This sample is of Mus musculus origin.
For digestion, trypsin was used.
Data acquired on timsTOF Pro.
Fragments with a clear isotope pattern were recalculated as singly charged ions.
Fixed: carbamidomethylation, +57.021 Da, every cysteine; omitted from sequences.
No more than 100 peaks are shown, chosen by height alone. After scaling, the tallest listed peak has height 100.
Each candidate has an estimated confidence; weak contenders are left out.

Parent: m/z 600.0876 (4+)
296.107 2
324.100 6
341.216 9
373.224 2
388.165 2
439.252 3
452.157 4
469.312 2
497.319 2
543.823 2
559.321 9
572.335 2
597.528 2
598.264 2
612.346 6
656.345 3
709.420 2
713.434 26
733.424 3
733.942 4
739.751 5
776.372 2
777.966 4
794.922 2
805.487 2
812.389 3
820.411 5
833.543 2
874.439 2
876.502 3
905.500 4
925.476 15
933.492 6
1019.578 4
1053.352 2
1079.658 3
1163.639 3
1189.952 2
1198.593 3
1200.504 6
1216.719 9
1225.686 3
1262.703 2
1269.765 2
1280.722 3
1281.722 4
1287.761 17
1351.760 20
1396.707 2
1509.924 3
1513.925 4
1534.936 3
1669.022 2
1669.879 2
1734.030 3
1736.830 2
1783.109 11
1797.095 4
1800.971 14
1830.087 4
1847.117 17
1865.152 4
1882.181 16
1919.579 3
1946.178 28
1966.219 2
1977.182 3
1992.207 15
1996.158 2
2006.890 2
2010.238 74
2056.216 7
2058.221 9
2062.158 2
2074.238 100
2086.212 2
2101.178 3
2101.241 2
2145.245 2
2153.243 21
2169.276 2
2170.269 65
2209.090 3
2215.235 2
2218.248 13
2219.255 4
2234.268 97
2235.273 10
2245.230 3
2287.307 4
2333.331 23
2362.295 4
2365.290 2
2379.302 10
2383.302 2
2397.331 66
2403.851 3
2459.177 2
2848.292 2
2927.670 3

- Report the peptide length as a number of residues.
  Its length is 19 residues.

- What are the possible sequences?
  YCQVIRIIAHTQM[Oxidation]RLLPLR (99%)

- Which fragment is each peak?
  a2: 296.107
b2: 324.100
internal-QVI: 341.216
internal-CQV: 388.165
b3: 452.157
internal-QVIR: 497.319
y18++++: 559.321
y9++: 572.335
b6: 820.411
a7: 905.500
b7: 933.492
y9-CH4SO: 1079.658
y10-CH4SO: 1216.719
y10-H2O: 1262.703
y10: 1280.722
y10 isotope: 1281.722
y11-CH4SO: 1287.761
y11: 1351.760
y13-CH4SO: 1513.925
y14: 1734.030
y15-CH4SO: 1783.109
y15-NH3: 1830.087
y15: 1847.117
y16-CH4SO: 1882.181
y16: 1946.178
y17-CH4SO: 2010.238
y17-H2O: 2056.216
y17: 2074.238
y18-CH4SO: 2170.269
y18: 2234.268
y18 isotope: 2235.273
p: 2397.331